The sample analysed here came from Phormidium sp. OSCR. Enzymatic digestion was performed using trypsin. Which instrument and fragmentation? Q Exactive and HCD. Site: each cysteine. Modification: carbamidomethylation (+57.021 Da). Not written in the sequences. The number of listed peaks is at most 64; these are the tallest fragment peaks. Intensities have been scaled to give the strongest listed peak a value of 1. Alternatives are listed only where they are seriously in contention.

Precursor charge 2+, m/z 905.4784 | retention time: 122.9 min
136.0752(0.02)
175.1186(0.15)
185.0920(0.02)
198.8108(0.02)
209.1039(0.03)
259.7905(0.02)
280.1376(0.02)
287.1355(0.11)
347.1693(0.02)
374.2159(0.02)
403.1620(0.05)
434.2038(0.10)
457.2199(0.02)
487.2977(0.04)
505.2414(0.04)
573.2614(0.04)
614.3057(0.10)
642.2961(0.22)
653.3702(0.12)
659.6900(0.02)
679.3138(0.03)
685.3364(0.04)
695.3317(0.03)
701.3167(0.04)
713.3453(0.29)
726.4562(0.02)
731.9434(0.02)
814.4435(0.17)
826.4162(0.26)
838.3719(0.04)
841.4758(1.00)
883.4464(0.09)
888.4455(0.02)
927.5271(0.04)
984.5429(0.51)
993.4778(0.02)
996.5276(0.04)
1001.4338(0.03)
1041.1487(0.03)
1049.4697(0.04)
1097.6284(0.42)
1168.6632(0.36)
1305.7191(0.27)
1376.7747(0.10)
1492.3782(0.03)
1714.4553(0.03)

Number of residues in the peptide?
Its length is 17 residues.

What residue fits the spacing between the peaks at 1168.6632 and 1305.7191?
The two peaks differ by 137.0559; this matches histidine (H), residue mass 137.0589.

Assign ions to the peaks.
mz,ion
175.1186,y1+ +R
374.2159,y3+ +QA
487.2977,y4+ +L
814.4435,y7+ +TPE
927.5271,y8+ +L
984.5429,y9+ +G
1097.6284,y10+ +I
1168.6632,y11+ +A
1305.7191,y12+ +H
653.3702,y12++
1376.7747,y13+ +A
287.1355,b3+ +SAQ
434.2038,b4+ +F
505.2414,b5+ +A
642.2961,b6+ +H
713.3453,b7+ +A
826.4162,b8+ +I
883.4464,b9+ +G
996.5276,b10+ +L
695.3317,b7-H2O+
614.3057,a6+
209.1039,int(AH)
347.1693,int(AQF)

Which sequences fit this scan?
1) SAQFAHAIGLTPELQAR (90%)

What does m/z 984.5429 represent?
Ion: y9+. m/z: 984.5429. Corresponds to the last 9 residues (GLTPELQAR), charge 1+.